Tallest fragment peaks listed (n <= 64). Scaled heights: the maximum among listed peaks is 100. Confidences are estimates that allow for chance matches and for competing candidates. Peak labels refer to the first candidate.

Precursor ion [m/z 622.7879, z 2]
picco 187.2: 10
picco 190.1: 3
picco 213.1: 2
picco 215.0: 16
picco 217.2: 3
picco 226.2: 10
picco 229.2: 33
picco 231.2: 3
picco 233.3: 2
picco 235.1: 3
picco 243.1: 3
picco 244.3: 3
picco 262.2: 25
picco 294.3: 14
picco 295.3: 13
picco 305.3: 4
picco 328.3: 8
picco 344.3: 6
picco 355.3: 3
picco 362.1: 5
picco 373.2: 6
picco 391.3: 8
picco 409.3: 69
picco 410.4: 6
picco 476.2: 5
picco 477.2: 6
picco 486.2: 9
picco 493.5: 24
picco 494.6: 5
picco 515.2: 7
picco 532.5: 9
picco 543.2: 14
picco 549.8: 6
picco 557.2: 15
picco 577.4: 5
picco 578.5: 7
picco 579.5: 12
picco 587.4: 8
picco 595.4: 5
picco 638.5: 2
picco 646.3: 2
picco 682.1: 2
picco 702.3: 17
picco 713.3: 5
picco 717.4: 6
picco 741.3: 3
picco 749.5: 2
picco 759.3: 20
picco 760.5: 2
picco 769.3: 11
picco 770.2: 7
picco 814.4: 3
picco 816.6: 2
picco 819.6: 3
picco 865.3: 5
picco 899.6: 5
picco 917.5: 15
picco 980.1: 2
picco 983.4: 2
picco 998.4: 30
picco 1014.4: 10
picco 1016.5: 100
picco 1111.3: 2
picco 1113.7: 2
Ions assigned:
b2: 217.2
y2: 229.2
y3: 328.3
b3-18: 362.1
y5: 486.2
a4: 515.2
b4: 543.2
y7: 702.3
b6-18: 741.3
b6: 759.3
b6 13C: 760.5
b8: 917.5
b9-18: 998.4
b9: 1016.5
Top candidate: SEYYSEGTVPL
Match confidence: 99%
Competing matches: nothing close
Modified residues: none | Chemical formula: C56H81N11O21 | Calculated monoisotopic mass: 1243.5608 Da | Intensity explained: 40% | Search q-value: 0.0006 | Source protein: Small ribosomal subunit protein uS3 (rpsC, P21465) | Cleavage: one end was not made by the enzyme

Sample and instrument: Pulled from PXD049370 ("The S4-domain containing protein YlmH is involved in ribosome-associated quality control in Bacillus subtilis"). Material from Bacillus subtilis subsp. subtilis str. 168 was analysed. Sample details: strain: 168; material: cells; medium: LB; extract: anti-FLAG affinity pull-down, in-gel tryptic digest. The digest was prepared with trypsin. Instrument: Q Exactive Plus. Expect fragment mass errors of up to 0.5 m/z.